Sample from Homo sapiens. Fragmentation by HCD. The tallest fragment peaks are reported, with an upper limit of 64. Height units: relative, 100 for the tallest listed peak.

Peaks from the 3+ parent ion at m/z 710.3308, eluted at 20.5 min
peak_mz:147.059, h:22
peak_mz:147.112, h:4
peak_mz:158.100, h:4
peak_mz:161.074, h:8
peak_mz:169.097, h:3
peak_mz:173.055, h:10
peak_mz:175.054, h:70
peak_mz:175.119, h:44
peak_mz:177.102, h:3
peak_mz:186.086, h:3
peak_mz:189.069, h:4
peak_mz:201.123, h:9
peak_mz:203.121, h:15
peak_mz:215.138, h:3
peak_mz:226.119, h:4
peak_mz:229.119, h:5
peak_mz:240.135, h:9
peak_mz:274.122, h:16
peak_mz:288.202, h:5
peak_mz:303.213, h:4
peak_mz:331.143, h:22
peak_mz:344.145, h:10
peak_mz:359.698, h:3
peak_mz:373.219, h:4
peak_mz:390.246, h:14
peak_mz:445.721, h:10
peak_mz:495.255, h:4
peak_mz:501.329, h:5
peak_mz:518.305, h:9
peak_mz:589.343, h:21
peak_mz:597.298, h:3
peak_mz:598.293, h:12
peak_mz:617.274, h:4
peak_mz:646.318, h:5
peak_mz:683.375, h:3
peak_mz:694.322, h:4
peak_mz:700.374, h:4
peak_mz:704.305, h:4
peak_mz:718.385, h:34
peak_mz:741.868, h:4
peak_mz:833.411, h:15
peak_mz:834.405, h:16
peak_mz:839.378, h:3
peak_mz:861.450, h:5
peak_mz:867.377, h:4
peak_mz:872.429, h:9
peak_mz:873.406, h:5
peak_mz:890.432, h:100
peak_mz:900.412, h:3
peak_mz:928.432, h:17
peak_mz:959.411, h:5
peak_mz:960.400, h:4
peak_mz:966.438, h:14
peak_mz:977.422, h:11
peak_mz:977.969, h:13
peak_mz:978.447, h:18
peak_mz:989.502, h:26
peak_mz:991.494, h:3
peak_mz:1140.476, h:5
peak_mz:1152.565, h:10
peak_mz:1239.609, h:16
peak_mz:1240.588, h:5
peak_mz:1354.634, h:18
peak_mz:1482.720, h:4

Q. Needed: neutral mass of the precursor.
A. 2127.971 Da = 3 × (m/z − 1.00728).

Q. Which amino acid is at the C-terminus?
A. Arginine [R].

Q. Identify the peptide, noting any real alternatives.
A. [Carbamyl]-MVGMGQKDSYVGDEAQSKR
Match confidence: 99%

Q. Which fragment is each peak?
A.
  147.059 a1
  161.074 int. GM-CO
  173.055 int. GD
  175.054 b1
  175.119 y1
  186.086 int. GQ
  189.069 int. GM
  274.122 b2
  303.213 y2
  331.143 b3
  359.698 y6 2+
  373.219 y3-NH3
  390.246 y3
  445.721 y8 2+
  495.255 y9 2+
  518.305 y4
  589.343 y5
  700.374 y6-H2O
  718.385 y6
  741.868 y13 2+
  833.411 y7
  834.405 y15 2+
  872.429 y8-H2O
  873.406 y8-NH3
  890.432 y8
  928.432 y17 2+
  959.411 b9-H2O
  960.400 b9-NH3
  977.422 b9
  977.969 y18 2+
  989.502 y9
  1140.476 b10
  1152.565 y10
  1239.609 y11
  1354.634 y12
  1482.720 y13

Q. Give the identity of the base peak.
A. That's y8 at m/z 890.432, in other words the last 8 residues (GDEAQSKR), charge 1+.

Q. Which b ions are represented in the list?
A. b1, b2, b3, b9 and b10.